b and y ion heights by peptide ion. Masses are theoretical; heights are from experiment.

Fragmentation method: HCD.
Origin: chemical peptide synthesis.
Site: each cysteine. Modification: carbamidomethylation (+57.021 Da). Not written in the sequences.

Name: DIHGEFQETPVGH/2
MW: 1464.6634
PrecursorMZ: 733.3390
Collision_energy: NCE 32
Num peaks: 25
156.077 100 y1
213.098 97 y2
229.118 3 b2
312.167 9 y3
366.177 51 b3
409.219 82 y4
423.199 14 b4
478.709 2 b8^2+
510.267 18 y5
529.233 4 b9^2+
552.241 25 b5
619.283 64 y11^2+
639.310 7 y6
675.826 5 y12^2+
699.310 14 b6
767.368 2 y7
827.368 12 b7
914.437 11 y8
956.411 15 b8
1043.479 7 y9
1057.458 20 b9
1100.501 33 y10
1237.560 4 y11
1253.580 8 b11
1310.601 4 b12

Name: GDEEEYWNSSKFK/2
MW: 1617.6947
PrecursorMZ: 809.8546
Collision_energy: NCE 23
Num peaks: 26
147.113 15 y1
173.056 10 b2
294.181 31 y2
302.098 17 b3
422.276 9 y3
431.141 19 b4
509.308 14 y4
530.267 4 y8^2+
560.183 27 b5
594.788 16 y9^2+
596.340 25 y5
659.309 33 y10^2+
710.383 51 y6
723.247 30 b6
723.830 100 y11^2+
781.344 10 y12^2+
896.462 83 y7
909.326 18 b7
1023.369 7 b8
1059.526 78 y8
1188.568 40 y9
1197.433 4 b10
1317.611 11 y10
1325.528 10 b11
1446.654 2 y11
1472.596 22 b12

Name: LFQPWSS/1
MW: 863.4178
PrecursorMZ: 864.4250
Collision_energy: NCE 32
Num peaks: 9
193.082 2 y2
261.160 17 b2
379.161 17 y3
389.218 15 b3
476.214 100 y4
486.271 3 b4
604.273 4 y5
672.350 2 b5
759.382 2 b6

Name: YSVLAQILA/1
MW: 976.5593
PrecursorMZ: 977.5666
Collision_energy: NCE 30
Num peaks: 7
203.139 19 y2
251.103 32 b2
350.171 81 b3
463.255 74 b4
534.292 60 b5
662.351 100 b6
775.435 55 b7

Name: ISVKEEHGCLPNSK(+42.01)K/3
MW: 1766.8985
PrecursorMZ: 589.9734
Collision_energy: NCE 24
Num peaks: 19
147.113 11 y1
201.123 19 b2
308.177 7 y5^2+
412.219 27 b7^2+
440.730 20 b8^2+
473.245 6 y8^2+
520.745 34 b9^2+
557.329 11 b5
577.287 68 b10^2+
606.296 22 y10^2+
615.346 88 y5
670.817 11 y11^2+
726.351 8 b13^2+
728.430 7 y6
734.864 81 y12^2+
784.398 61 y13^2+
811.404 19 b14^2+
827.914 100 y14^2+
945.482 26 y8

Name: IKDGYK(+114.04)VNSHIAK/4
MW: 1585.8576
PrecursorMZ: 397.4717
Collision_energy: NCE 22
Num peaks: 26
147.113 4 y1
218.150 5 y2
242.186 4 b2
278.166 2 y5^2+
331.234 4 y3
335.188 6 y6^2+
337.530 5 y8^3+
357.213 3 b3
384.722 22 y7^2+
391.884 7 y9^3+
410.222 6 b6^2+
410.891 8 y10^3+
419.551 1 b10^3+
449.233 19 y11^3+
468.293 2 y4
480.925 2 b12^3+
491.932 100 y12^3+
505.791 9 y8^2+
555.325 4 y5
577.298 2 b5
587.322 2 y9^2+
615.833 2 y10^2+
628.823 3 b10^2+
669.368 8 y6
673.347 6 y11^2+
768.436 2 y7

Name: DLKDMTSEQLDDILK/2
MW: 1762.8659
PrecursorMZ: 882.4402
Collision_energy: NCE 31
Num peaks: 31
147.113 33 y1
229.118 9 b2
260.197 37 y2
357.213 14 b3
373.281 18 y3
472.240 56 b4
488.308 29 y4
524.734 1 b9^2+
581.276 2 b10^2+
603.281 16 b5
638.790 2 b11^2+
696.303 7 b12^2+
704.328 15 b6
716.419 15 y6
752.845 1 b13^2+
768.385 100 y13^2+
791.360 4 b7
824.927 35 y14^2+
844.477 16 y7
920.403 9 b8
973.520 14 y8
1048.462 10 b9
1060.552 44 y9
1161.600 56 y10
1276.573 12 b11
1292.640 37 y11
1391.599 16 b12
1407.667 76 y12
1504.684 6 b13
1535.762 6 y13
1617.768 3 b14

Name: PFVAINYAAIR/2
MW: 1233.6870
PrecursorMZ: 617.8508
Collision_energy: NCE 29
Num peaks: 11
175.119 16 y1
245.128 100 b2
344.197 48 b3
415.234 33 b4
430.277 6 y4
593.341 14 y5
707.383 50 y6
820.468 54 y7
891.505 97 y8
990.573 98 y9
1137.641 25 y10

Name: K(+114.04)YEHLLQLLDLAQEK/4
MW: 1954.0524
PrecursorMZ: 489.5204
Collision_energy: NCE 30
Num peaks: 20
136.074 4 Imm-Y
147.113 7 y1
238.129 2 y4^2+
276.155 10 y2
393.201 5 b5^2+
404.214 9 y3
449.743 19 b6^2+
475.251 47 y4
513.772 100 b7^2+
560.642 2 b13^3+
570.314 50 b8^2+
588.335 27 y5
672.310 6 b4
684.370 9 b10^2+
703.362 84 y6
785.394 9 b5
816.446 6 y7
898.478 22 b6
1026.537 16 b7
1139.621 4 b8

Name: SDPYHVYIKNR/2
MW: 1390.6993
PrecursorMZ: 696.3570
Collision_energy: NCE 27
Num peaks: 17
175.119 1 y1
289.162 2 y2
300.119 2 b3
417.257 3 y3
465.269 14 y7^2+
530.341 3 y4
546.801 2 y8^2+
595.327 100 y9^2+
600.241 6 b5
652.841 2 y10^2+
693.404 16 y5
699.310 6 b6
792.473 13 y6
862.373 2 b7
929.532 8 y7
1092.595 2 y8
1189.648 1 y9

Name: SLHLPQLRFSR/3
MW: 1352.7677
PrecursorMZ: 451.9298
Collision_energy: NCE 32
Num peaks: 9
175.119 3 y1
201.123 2 b2
338.182 13 b3
409.219 3 y3
451.266 2 b4
452.262 100 y7^2+
508.804 60 y8^2+
577.333 38 y9^2+
903.516 5 y7

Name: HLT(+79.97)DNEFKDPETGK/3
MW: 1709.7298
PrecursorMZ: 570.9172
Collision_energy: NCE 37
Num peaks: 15
147.113 25 y1
204.134 29 y2
251.150 89 b2
305.182 49 y3
434.225 10 y4
461.237 5 y8^2+
531.277 100 y5
547.191 8 b4
590.737 6 b9^2+
646.304 30 y6
661.234 16 b5
774.399 19 y7
790.277 20 b6
921.468 11 y8
937.345 6 b7

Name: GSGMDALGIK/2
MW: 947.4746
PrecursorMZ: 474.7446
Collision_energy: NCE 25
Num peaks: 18
145.061 35 b2
147.113 13 y1
202.082 4 b3
260.197 4 y2
317.218 16 y3
333.123 4 b4
374.207 6 y7^2+
402.718 9 y8^2+
430.302 8 y4
446.234 18 y9^2+
448.150 2 b5
501.340 16 y5
616.366 83 y6
632.271 2 b7
689.292 1 b8
747.407 23 y7
802.376 1 b9
804.428 100 y8

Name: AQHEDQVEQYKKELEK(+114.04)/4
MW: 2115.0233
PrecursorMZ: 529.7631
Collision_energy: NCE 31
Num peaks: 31
200.103 38 b2
261.156 23 y1
291.119 15 b5^2+
337.162 25 b3
355.149 30 b6^2+
390.198 3 y2
404.683 12 b7^2+
444.761 10 y6^2+
466.204 13 b4
469.204 5 b8^2+
503.282 3 y3
526.293 10 y7^2+
538.590 2 b13^3+
576.285 3 b14^3+
581.231 30 b5
590.322 10 y8^2+
619.299 5 b15^3+
632.325 5 y4
639.650 32 y14^3+
654.843 24 y9^2+
704.378 16 y10^2+
709.290 100 b6
742.860 3 b12^2+
760.420 9 y5
807.381 5 b13^2+
808.358 29 b7
825.920 3 y12^2+
863.923 4 b14^2+
888.515 8 y6
890.442 3 y13^2+
928.445 8 b15^2+